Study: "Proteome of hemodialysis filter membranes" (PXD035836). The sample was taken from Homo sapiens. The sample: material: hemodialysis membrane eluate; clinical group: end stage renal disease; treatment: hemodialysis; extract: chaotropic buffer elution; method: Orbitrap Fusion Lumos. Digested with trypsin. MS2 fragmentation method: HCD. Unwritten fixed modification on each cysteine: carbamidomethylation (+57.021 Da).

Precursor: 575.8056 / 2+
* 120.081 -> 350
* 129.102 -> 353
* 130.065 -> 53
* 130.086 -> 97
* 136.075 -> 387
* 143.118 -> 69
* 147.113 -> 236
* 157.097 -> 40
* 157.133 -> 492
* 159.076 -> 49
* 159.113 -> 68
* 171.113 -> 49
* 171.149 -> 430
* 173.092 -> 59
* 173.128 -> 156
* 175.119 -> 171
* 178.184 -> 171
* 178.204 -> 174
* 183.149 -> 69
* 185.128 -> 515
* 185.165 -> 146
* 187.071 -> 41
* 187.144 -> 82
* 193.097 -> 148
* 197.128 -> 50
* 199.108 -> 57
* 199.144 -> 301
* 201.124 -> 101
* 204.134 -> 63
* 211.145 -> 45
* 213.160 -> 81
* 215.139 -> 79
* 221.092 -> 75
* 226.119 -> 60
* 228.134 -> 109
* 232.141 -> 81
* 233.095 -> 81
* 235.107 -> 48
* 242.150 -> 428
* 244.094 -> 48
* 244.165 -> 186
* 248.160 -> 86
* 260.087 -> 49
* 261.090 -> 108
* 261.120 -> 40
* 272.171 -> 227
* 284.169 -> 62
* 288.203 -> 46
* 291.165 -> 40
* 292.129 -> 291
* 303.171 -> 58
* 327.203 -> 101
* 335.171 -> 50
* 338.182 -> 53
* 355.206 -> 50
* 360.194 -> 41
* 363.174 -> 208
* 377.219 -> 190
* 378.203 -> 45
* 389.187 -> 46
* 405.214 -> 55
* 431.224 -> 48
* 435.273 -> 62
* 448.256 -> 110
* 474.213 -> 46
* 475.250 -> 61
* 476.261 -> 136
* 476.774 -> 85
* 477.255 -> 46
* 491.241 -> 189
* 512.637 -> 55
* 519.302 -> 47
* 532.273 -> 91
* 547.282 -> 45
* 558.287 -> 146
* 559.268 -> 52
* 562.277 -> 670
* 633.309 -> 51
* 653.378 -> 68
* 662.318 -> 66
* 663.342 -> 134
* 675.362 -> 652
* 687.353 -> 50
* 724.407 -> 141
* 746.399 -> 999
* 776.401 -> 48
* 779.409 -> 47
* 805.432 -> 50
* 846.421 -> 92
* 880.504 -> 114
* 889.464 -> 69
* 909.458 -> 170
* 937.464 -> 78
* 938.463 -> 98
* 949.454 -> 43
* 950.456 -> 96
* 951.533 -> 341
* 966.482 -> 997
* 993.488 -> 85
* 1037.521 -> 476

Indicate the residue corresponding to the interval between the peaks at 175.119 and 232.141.
Measured gap 57.022 versus residue mass 57.021: a match to glycine (G).

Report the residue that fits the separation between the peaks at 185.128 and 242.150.
Between the peaks lies a gap of 57.022, matching glycine (G), for which the residue mass is 57.021.

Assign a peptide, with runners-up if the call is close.
IAGYALAQMGR
Conf.: very strong

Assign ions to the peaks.
ion	m/z
imm Y	136.075
a2	157.133
y1	175.119
b2	185.128
internal GY-CO	193.097
internal GY	221.092
y2	232.141
internal YA	235.107
b3	242.150
internal AGY	292.129
y6^2+	338.182
a4	377.219
b4	405.214
y4-NH3	474.213
y4	491.241
y5	562.277
y6	675.362
y7	746.399
y8	909.458
y9-NH3	949.454
y9	966.482
y10	1037.521

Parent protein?
Complement C3 (C3, P01024), residues 1191 to 1201.

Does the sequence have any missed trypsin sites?
It has none.

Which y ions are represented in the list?
y1, y2, y4, y5, y6, y7, y8, y9 and y10.